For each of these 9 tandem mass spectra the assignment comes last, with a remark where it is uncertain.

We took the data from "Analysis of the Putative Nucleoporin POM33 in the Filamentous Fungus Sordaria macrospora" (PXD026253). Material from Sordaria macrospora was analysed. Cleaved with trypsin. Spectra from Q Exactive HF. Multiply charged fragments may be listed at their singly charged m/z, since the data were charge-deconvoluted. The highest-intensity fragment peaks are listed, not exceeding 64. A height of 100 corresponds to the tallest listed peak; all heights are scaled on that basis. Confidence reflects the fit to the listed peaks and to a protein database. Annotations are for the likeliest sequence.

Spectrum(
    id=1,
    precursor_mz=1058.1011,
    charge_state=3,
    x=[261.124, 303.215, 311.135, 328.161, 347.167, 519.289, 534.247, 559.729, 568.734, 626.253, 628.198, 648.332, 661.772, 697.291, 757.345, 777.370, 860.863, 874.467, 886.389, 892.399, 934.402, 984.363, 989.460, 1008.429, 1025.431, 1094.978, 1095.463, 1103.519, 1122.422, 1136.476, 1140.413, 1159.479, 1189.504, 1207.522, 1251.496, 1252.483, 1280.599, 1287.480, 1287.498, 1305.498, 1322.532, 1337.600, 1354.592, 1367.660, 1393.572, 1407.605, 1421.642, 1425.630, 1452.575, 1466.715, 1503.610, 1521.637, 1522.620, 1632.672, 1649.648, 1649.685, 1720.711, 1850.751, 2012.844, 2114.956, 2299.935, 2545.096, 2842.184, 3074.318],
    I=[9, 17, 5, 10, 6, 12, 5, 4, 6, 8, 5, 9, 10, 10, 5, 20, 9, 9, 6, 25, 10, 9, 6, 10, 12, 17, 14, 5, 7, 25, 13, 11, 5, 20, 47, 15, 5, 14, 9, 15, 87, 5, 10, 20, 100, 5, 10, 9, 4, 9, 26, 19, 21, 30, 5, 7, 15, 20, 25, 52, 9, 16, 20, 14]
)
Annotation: 1393.572 [y12], 1322.532 [y11], 1251.496 [y10], 1632.672 [y14-NH3], 1503.610 [y13-H2O], 1136.476 [y9], 892.399 [y7], 777.370 [y6], 1850.751 [b16], 1207.522 [b11-H3PO4], 1521.637 [y13], 303.215 [y2], 1094.978 [y19^2], 2545.096 [y22], 1720.711 [y15], 1305.498 [b11], 1140.413 [b10-H2O], 519.289 [y4], 1025.431 [parent-H3PO4^3], 1159.479 [y20^2], 661.772 [y11^2], 934.402 [y16^2], 328.161 [AQQ internal], 697.291 [y12^2], 1354.592 [b12-H3PO4], 984.363 [b8], 648.332 [y5], 2299.935 [y20-H2O], 1425.630 [b13-H3PO4], 1287.498 [b11-H2O], 860.863 [y15^2], 261.124 [b2], 626.253 [y10^2], 1649.685 [y14], 568.734 [y9^2], 886.389 [b8-H3PO4], 1407.605 [y25-H3PO4^2], 757.345 [b7-H3PO4], 628.198 [b5], 559.729 [y9-H2O^2], 1452.575 [b12]
Shortlist:
  YPS(+79.97)AENLESSFFAQQAADEDDEESEKR 95%
Error: -0.5 ppm | Share of listed intensity explained: 71% | Organism: Sordaria macrospora | Measured neutral mass: 3171.281 Da

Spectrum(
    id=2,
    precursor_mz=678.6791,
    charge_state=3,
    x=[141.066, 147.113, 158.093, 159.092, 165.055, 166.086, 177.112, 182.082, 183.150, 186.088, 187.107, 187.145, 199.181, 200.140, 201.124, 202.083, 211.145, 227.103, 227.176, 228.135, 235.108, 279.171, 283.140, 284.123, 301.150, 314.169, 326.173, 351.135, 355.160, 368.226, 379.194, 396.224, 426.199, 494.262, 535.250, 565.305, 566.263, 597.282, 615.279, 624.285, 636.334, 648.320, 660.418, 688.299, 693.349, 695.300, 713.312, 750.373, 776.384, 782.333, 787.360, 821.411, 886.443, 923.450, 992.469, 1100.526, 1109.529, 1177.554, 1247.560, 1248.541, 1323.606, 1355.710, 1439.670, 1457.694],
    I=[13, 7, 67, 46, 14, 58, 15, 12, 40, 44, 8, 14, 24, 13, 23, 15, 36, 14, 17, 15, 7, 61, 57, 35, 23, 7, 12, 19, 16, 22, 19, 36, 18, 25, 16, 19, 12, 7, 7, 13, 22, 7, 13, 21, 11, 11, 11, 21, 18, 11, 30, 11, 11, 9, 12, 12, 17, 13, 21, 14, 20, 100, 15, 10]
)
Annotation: 158.093 [a2], 279.171 [y2], 166.086 [y1], 283.140 [b3], 186.088 [b2], 396.224 [b4], 284.123 [PAD internal], 494.262 [PLPAD internal], 301.150 [SNV internal], 368.226 [a4], 750.373 [b8], 379.194 [b4-NH3], 426.199 [PADAA internal], 355.160 [PADA internal], 1177.554 [b13-H2O], 821.411 [b9]
Shortlist:
  NAPLPADAAGTESFSNVLLF 90%
Error: +2.4 ppm | Share of listed intensity explained: 38% | Organism: Sordaria macrospora | Measured neutral mass: 2033.015 Da

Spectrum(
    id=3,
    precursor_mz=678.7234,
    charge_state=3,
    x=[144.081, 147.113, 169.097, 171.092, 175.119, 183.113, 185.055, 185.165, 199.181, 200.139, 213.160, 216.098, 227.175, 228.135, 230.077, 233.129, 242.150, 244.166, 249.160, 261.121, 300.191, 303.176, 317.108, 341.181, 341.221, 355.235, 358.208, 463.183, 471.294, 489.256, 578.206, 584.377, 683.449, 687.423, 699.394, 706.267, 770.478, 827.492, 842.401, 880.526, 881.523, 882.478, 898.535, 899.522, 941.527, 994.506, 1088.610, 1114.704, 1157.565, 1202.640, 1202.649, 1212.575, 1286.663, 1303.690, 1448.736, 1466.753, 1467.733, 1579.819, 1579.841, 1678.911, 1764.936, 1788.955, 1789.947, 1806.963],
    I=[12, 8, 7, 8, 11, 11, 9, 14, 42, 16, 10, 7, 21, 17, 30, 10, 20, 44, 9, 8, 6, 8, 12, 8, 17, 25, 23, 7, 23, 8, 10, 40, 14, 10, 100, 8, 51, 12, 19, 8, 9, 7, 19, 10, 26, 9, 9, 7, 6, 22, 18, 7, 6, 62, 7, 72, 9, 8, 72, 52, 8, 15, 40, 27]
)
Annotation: 699.394 [y5], 1579.841 [y12], 1466.753 [y11], 1303.690 [y10], 1678.911 [y13], 199.181 [a2], 1789.947 [y14-NH3], 1806.963 [y14], 941.527 [y7], 355.235 [b3], 1202.640 [y9], 227.175 [b2], 242.150 [LQ internal], 341.221 [LQV internal], 228.135 [QV internal], 200.139 [QV-CO internal], 1788.955 [y14-H2O], 185.165 [VL-CO internal], 827.492 [y6], 175.119 [y1], 213.160 [VL internal], 1088.610 [y8], 489.256 [y3], 303.176 [y2], 1448.736 [y11-H2O], 216.098 [TN internal], 1286.663 [y10-NH3]
Shortlist:
  LLQVLYTNFNKPLWQR at M+1 90%
Share of listed intensity explained: 59% | Organism: Sordaria macrospora | Measured neutral mass: 2033.148 Da (M+1 peak)

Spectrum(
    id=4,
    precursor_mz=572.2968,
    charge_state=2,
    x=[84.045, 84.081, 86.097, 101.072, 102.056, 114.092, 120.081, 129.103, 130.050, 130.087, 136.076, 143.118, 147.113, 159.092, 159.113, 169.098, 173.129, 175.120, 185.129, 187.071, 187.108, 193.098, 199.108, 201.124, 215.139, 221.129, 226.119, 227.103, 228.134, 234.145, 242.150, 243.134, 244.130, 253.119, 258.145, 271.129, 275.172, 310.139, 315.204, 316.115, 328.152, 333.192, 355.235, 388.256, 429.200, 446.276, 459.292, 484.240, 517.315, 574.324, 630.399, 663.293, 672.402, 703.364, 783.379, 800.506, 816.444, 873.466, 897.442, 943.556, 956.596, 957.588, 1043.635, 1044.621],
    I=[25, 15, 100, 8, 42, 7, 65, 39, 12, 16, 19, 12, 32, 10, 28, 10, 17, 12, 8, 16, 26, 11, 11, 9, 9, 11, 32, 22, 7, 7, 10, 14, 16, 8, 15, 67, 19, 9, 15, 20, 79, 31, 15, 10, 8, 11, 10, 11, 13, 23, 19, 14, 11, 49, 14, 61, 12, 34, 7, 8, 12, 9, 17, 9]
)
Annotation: 86.097 [imm. L/I], 328.152 [b3], 271.129 [b2], 703.364 [y6], 102.056 [imm. E], 129.103 [y1-H2O], 873.466 [y8], 147.113 [y1], 84.045 [imm. E-H2O], 574.324 [y5], 316.115 [EDA internal], 275.172 [y2], 130.087 [y1-NH3], 84.081 [imm. K-NH3], 258.145 [y2-NH3], 243.134 [a2], 816.444 [y7], 388.256 [y3], 459.292 [y4], 310.139 [b3-H2O], 429.200 [EGLE internal], 253.119 [b2-H2O], 101.072 [imm. Q], 114.092 [a1]
Shortlist:
  (+27.99)-LEGLEDALQK 80%
Measured neutral mass: 1142.579 Da

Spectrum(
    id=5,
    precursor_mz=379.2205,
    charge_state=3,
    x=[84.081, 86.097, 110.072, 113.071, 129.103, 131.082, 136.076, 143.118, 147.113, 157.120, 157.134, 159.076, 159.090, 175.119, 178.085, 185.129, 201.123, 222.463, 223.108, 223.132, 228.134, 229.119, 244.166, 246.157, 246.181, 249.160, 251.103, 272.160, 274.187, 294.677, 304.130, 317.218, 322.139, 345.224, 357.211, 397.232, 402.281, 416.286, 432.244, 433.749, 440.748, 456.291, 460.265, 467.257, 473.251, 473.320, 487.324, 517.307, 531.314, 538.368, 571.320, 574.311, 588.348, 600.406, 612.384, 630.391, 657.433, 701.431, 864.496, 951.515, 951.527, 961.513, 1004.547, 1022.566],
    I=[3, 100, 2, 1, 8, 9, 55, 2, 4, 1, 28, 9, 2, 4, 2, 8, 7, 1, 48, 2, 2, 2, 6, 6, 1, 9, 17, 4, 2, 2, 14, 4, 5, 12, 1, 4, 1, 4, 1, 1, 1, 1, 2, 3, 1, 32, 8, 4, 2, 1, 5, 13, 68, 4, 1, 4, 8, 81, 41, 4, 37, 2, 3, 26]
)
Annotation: 86.097 [imm. L/I], 701.431 [y5], 588.348 [y4], 136.076 [imm. Y], 223.108 [SY-CO internal], 864.496 [y6], 951.527 [y7], 157.134 [a2], 1022.566 [y8], 251.103 [SY internal], 304.130 [ASY-H2O internal], 159.076 [AS internal], 131.082 [AS-CO internal], 185.129 [b2], 244.166 [a3], 322.139 [ASY internal], 571.320 [y4-NH3], 175.119 [y1], 272.160 [b3], 1004.547 [y8-H2O], 84.081 [imm. K-NH3], 467.257 [y7-H2O^2], 294.677 [y4^2], 274.187 [y2], 402.281 [y3]
Shortlist:
  LASYLE(+57.02)KVR 75%
Measured neutral mass: 1134.640 Da

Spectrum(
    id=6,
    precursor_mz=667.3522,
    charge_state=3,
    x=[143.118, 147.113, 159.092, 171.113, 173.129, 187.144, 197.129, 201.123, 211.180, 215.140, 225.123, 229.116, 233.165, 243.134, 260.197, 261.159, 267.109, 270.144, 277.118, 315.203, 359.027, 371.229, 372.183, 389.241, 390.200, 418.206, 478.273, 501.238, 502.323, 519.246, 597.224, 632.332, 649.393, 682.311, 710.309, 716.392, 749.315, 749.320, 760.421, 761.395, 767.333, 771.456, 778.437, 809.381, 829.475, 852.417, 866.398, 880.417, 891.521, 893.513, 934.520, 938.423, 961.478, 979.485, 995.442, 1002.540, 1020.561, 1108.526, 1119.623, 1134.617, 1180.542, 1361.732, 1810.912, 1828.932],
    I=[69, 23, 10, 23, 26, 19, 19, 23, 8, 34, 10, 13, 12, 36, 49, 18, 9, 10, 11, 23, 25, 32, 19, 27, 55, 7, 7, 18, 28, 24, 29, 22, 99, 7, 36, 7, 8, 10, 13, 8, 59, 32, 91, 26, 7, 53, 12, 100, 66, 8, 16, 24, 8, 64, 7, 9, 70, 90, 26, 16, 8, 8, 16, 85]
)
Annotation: 880.417 [b8], 649.393 [y5], 778.437 [y6], 1108.526 [b10], 1828.932 [y15], 1020.561 [y8], 143.118 [a2], 891.521 [y7], 979.485 [b9], 767.333 [b7], 390.200 [LEF internal], 852.417 [a8], 260.197 [y2], 243.134 [EL internal], 215.140 [EL-CO internal], 371.229 [y3-H2O], 502.323 [y4], 389.241 [y3], 173.129 [LS-CO internal], 1119.623 [y9], 519.246 [ELEF internal], 171.113 [b2], 147.113 [y1], 201.123 [LS internal], 261.159 [FL internal], 1810.912 [y15-H2O], 229.116 [VE internal], 760.421 [y6-H2O], 233.165 [FL-CO internal], 277.118 [EF internal], 225.123 [EL-H2O internal], 749.320 [b7-H2O], 267.109 [HE internal], 1002.540 [y8-H2O], 961.478 [b9-H2O]
Shortlist:
  GLSQDHELVELEFLEIK at M+1 99%
Share of listed intensity explained: 76% | Organism: Sordaria macrospora | Measured neutral mass: 1999.035 Da (M+1 peak)

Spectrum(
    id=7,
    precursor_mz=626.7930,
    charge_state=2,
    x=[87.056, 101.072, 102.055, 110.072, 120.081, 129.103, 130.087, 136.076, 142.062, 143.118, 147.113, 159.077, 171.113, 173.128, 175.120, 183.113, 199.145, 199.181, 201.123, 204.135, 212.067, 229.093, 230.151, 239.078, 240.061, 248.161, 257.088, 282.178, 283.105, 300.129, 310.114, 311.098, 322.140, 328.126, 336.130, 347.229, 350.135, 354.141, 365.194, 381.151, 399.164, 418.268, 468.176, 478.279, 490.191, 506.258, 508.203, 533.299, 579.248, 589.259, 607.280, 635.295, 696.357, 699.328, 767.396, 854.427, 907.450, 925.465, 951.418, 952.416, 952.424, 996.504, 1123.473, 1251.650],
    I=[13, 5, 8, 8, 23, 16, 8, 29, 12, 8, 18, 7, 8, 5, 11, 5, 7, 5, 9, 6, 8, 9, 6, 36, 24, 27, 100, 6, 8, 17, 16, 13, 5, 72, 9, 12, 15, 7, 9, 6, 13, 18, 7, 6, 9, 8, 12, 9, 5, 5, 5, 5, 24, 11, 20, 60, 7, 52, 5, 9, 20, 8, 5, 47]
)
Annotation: 257.088 [b2], 328.126 [b3], 854.427 [y8], 925.465 [y9], 239.078 [b2-H2O], 136.076 [imm. Y], 248.161 [y2], 696.357 [y6], 240.061 [b2-NH3], 767.396 [y7], 418.268 [y4], 147.113 [y1], 300.129 [a3], 129.103 [y1-H2O], 310.114 [b3-H2O], 350.135 [AYD internal], 87.056 [imm. N], 311.098 [b3-NH3], 399.164 [b4], 347.229 [y3], 201.123 [VT internal], 229.093 [a2], 533.299 [y5], 130.087 [y1-NH3], 171.113 [AV internal], 143.118 [AV-CO internal], 996.504 [y10], 159.077 [AS internal], 907.450 [y9-H2O], 381.151 [b4-H2O], 230.151 [y2-H2O], 322.140 [SAY internal], 173.128 [VT-CO internal], 183.113 [VT-H2O internal]
Shortlist:
  (+27.99)-NNAASAYDAVTK 70%
Measured neutral mass: 1251.571 Da

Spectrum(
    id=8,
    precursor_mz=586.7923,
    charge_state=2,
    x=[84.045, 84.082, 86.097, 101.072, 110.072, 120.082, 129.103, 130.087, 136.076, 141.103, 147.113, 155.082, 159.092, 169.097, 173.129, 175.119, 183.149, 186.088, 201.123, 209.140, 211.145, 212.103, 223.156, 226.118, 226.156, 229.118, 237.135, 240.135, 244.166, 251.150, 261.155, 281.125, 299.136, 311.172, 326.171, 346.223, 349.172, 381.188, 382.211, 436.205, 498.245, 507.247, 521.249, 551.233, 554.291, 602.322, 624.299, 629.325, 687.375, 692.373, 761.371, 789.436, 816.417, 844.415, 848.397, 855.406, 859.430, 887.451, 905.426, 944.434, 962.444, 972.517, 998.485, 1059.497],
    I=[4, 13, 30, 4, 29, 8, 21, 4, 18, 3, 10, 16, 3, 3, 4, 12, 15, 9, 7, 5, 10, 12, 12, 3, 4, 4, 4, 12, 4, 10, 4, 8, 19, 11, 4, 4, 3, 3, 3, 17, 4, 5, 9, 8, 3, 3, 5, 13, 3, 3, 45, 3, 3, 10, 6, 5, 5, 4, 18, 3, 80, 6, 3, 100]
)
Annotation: 1059.497 [y11], 962.444 [y10], 761.371 [y7], 86.097 [imm. L/I], 129.103 [y1-H2O], 299.136 [PGGS internal], 905.426 [y9], 436.205 [y4], 155.082 [PG internal], 183.149 [a2], 84.082 [imm. K-NH3], 212.103 [PGG internal], 147.113 [y1], 211.145 [b2], 521.249 [y11-H2O^2], 551.233 [y5], 201.123 [LD-CO internal], 848.397 [y8], 130.087 [y1-NH3], 229.118 [LD internal], 326.171 [PLD internal], 381.188 [y7^2], 944.434 [y10-H2O], 349.172 [y3]
Shortlist:
  LPGGSPLDSS(+27.99)SK 40%
  LPGGSPLDSSS(+27.99)K 40%
Organism: Sordaria macrospora | Measured neutral mass: 1171.570 Da

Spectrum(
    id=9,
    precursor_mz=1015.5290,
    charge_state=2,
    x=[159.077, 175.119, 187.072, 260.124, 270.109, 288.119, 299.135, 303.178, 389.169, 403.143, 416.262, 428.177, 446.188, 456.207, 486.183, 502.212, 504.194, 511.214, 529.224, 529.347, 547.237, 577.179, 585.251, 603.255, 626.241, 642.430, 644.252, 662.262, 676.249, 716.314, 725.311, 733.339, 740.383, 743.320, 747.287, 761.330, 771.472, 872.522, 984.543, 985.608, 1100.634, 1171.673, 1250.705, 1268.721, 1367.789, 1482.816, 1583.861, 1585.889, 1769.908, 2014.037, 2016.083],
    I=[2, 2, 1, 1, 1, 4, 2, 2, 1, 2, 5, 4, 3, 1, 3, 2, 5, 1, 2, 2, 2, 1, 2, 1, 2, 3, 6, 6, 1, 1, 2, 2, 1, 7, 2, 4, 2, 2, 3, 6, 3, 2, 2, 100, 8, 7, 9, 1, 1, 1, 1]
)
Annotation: 1268.721 [y11], 1583.861 [y14], 1367.789 [y12], 1482.816 [y13], 743.320 [b8-H2O], 662.262 [b7], 985.608 [y8], 644.252 [b7-H2O], 416.262 [y3], 288.119 [TGE internal], 761.330 [b8], 428.177 [b5-H2O], 1100.634 [y9], 446.188 [b5], 642.430 [y5], 872.522 [y7], 159.077 [b2], 529.347 [y4], 733.339 [a8], 175.119 [y1], 1171.673 [y10], 403.143 [GETD internal], 299.135 [b4-H2O], 771.472 [y6], 1250.705 [y11-H2O], 529.224 [b6-H2O], 303.178 [y2], 547.237 [b6], 260.124 [b3], 1769.908 [y16], 389.169 [TGET internal], 270.109 [TGE-H2O internal], 187.072 [GE internal]
Shortlist:
  SATGETDVPADLTELILQR at M+1 99%
Share of listed intensity explained: 87% | Organism: Sordaria macrospora | Measured neutral mass: 2029.043 Da (M+1 peak)